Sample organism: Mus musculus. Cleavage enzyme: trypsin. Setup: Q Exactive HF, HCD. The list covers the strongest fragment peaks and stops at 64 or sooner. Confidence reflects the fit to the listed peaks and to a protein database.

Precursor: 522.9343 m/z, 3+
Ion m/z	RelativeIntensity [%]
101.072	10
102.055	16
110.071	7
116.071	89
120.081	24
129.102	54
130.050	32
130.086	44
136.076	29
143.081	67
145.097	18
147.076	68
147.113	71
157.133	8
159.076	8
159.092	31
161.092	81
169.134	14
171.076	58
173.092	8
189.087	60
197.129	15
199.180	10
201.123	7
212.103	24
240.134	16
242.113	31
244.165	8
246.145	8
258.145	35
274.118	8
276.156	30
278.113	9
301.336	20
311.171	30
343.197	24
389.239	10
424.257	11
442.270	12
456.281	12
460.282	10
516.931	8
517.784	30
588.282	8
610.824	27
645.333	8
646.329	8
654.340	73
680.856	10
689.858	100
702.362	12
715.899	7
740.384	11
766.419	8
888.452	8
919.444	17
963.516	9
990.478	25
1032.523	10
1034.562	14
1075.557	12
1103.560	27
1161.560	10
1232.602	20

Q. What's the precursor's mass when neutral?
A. The calculation (m/z − 1.00728) × 3 returns 1565.781 Da.

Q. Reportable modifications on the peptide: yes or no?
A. No, none.

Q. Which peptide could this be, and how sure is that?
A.
#1 STASWAERFAALEK (99%)

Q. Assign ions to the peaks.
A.
| m/z | ion |
|---|---|
| 147.113 | y1 +K |
| 276.156 | y2 +E |
| 389.239 | y3 +L |
| 963.516 | y8 |
| 1034.562 | y9 +A |
| 517.784 | y9++ |
| 610.824 | y10++ +W |
| 654.340 | y11++ +S |
| 689.858 | y12++ +A |
| 740.384 | y13++ +T |
| 189.087 | b2 +ST |
| 646.329 | b12++ |
| 129.102 | y1-H2O |
| 130.086 | y1-NH3 |
| 258.145 | y2-H2O |
| 442.270 | y4-H2O |
| 645.333 | y11-H2O++ |
| 680.856 | y12-H2O++ |
| 171.076 | b2-H2O |
| 242.113 | b3-H2O |
| 161.092 | a2 |
| 516.931 | precursor-H2O+++ |
| 143.081 | int AA |
| 145.097 | int TA-CO |
| 159.076 | int AS |
| 173.092 | int TA |
| 274.118 | int SW |
| 102.055 | E immonium |
| 120.081 | F immonium |
| 159.092 | W immonium |

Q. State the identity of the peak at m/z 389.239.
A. That's y3 at m/z 389.239, in other words the last 3 residues (LEK), charge 1+.